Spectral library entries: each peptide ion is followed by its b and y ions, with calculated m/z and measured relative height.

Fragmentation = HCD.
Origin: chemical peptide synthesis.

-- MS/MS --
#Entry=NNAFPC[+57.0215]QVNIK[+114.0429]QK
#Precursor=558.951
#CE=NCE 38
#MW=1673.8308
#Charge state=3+
Product m/z & Relative & label \\
300.1302 & 100 & b3+ \\
229.0931 & 86 & b2+ \\
517.3093 & 86 & y3+ \\
744.4363 & 81 & y5+ \\
843.5047 & 40 & y6+ \\
614.8270 & 39 & y9++ \\
147.1128 & 37 & y1+ \\
630.3933 & 34 & y4+ \\
447.1987 & 29 & b4+ \\
275.1714 & 23 & y2+ \\
1131.5939 & 20 & y8+ \\
971.5632 & 19 & y7+ \\
566.3006 & 12 & y8++ \\
1228.6466 & 11 & y9+ \\
688.3612 & 5 & y10++ \\
704.2820 & 5 & b6+ \\

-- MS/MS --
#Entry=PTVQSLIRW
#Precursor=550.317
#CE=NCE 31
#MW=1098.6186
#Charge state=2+
Product m/z & Relative & label \\
802.4570 & 100 & y6+ \\
901.5254 & 86 & y7+ \\
674.3984 & 63 & y5+ \\
199.1077 & 60 & b2+ \\
1002.5731 & 54 & y8+ \\
448.2716 & 28 & b8++ \\
361.1983 & 19 & y2+ \\
587.3664 & 16 & y4+ \\
298.1761 & 15 & b3+ \\
426.2347 & 14 & b4+ \\
474.2823 & 13 & y3+ \\
205.0972 & 5 & y1+ \\
401.7321 & 3 & y6++ \\
626.3508 & 3 & b6+ \\
895.5359 & 3 & b8+ \\

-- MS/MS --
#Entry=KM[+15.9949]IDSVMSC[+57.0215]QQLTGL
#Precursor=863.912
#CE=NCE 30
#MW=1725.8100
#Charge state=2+
Product m/z & Relative & label \\
821.3896 & 100 & b7+ \\
690.3491 & 80 & b6+ \\
290.1711 & 76 & y3+ \\
662.7883 & 68 & b11++ \\
908.4216 & 46 & b8+ \\
504.2487 & 39 & b4+ \\
719.3304 & 39 & b12++ \\
189.1234 & 34 & y2+ \\
403.2551 & 32 & y4+ \\
1068.4523 & 32 & b9+ \\
276.1376 & 24 & b2+ \\
591.2807 & 24 & b5+ \\
769.8542 & 24 & b13++ \\
1324.5695 & 24 & b11+ \\
389.2217 & 22 & b3+ \\
411.1984 & 20 & b7++ \\
598.7590 & 20 & b10++ \\
132.1019 & 17 & y1+ \\
1437.6534 & 12 & b12+ \\

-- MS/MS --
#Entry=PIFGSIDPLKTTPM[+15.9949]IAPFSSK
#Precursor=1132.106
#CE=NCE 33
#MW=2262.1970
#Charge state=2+
Product m/z & Relative & label \\
565.2980 & 100 & y5+ \\
730.3770 & 49 & b7+ \\
211.1441 & 31 & b2+ \\
636.3351 & 27 & y6+ \\
1533.8345 & 27 & y14+ \\
321.1768 & 26 & y3+ \\
1027.0374 & 18 & y19++ \\
993.5074 & 17 & y9+ \\
502.2660 & 14 & b5+ \\
1270.7042 & 14 & b12+ \\
358.2125 & 11 & b3+ \\
1195.6028 & 11 & y11+ \\
1698.9135 & 11 & b16+ \\
415.2340 & 8 & b4+ \\
767.4209 & 8 & y14++ \\
234.1448 & 7 & y2+ \\
1094.5551 & 7 & y10+ \\
615.3501 & 6 & b6+ \\
940.5139 & 6 & b9+ \\
1068.6088 & 6 & b10+ \\
1648.8615 & 6 & y15+ \\
468.2453 & 5 & y4+ \\
749.4192 & 5 & y7+ \\
1323.6978 & 5 & y12+ \\
953.5032 & 4 & y18++ \\
1169.6565 & 4 & b11+ \\
147.1128 & 3 & y1+ \\
684.3821 & 3 & b13++ \\
757.8998 & 3 & b14++ \\
924.9924 & 3 & y17++ \\
1514.7924 & 3 & b14+ \\
1627.8763 & 3 & b15+ \\
662.3525 & 2 & y12++ \\
814.4418 & 2 & b15++ \\
849.9604 & 2 & b16++ \\
1761.9456 & 2 & y16+ \\

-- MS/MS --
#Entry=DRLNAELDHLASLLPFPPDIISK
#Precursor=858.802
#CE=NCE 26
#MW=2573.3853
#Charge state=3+
Product m/z & Relative & label \\
1013.5666 & 100 & y9+ \\
781.4203 & 69 & b14++ \\
668.3362 & 56 & b12++ \\
624.8202 & 50 & b11++ \\
769.4454 & 46 & y7+ \\
724.8782 & 41 & b13++ \\
532.7596 & 32 & b9++ \\
589.3016 & 30 & b10++ \\
1126.6506 & 16 & y10+ \\
927.4531 & 10 & b8+ \\
507.2870 & 8 & y9++ \\
903.4809 & 8 & b16++ \\
916.5139 & 6 & y8+ \\
1397.8038 & 6 & y13+ \\
1064.5120 & 5 & b9+ \\
1326.7667 & 5 & y12+ \\
1561.8333 & 5 & b14+ \\
234.1448 & 4 & y2+ \\
460.3130 & 4 & y4+ \\
385.2263 & 3 & y7++ \\
672.3926 & 3 & y6+ \\
699.3420 & 3 & b6+ \\
812.4261 & 3 & b7+ \\
829.9467 & 3 & b15++ \\
1239.7347 & 3 & y11+ \\
147.1128 & 2 & y1+ \\
347.2289 & 2 & y3+ \\
563.8290 & 2 & y10++ \\
1058.0471 & 2 & b19++ \\
1114.5891 & 2 & b20++ \\
1171.1312 & 2 & b21++ \\
1448.7493 & 2 & b13+ \\
755.9476 & 1 & y14++ \\
1248.6332 & 1 & b11+ \\
1510.8879 & 1 & y14+ \\

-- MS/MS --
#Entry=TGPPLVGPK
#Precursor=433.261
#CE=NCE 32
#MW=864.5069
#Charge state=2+
Product m/z & Relative & label \\
354.2262 & 100 & y7++ \\
610.3923 & 97 & y6+ \\
707.4450 & 30 & y7+ \\
301.1870 & 19 & y3+ \\
159.0764 & 16 & b2+ \\
305.6998 & 13 & y6++ \\
400.2554 & 13 & y4+ \\
764.4665 & 9 & y8+ \\
513.3395 & 7 & y5+ \\
244.1656 & 6 & y2+ \\
147.1128 & 2 & y1+ \\
256.1292 & 2 & b3+ \\

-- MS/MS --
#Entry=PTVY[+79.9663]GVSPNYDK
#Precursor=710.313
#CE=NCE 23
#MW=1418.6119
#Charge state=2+
Product m/z & Relative & label \\
1122.4503 & 100 & y9+ \\
723.3308 & 93 & y6+ \\
636.2988 & 78 & y5+ \\
199.1077 & 72 & b2+ \\
879.4207 & 57 & y8+ \\
697.2957 & 54 & b6+ \\
1221.5188 & 54 & y10+ \\
611.2630 & 52 & y10++ \\
147.1128 & 51 & y1+ \\
541.2058 & 41 & b4+ \\
661.7869 & 36 & y11++ \\
784.3277 & 34 & b7+ \\
1322.5664 & 18 & y11+ \\
298.1761 & 17 & b3+ \\
1158.4867 & 17 & b10+ \\
425.2031 & 14 & y3+ \\
262.1397 & 13 & y2+ \\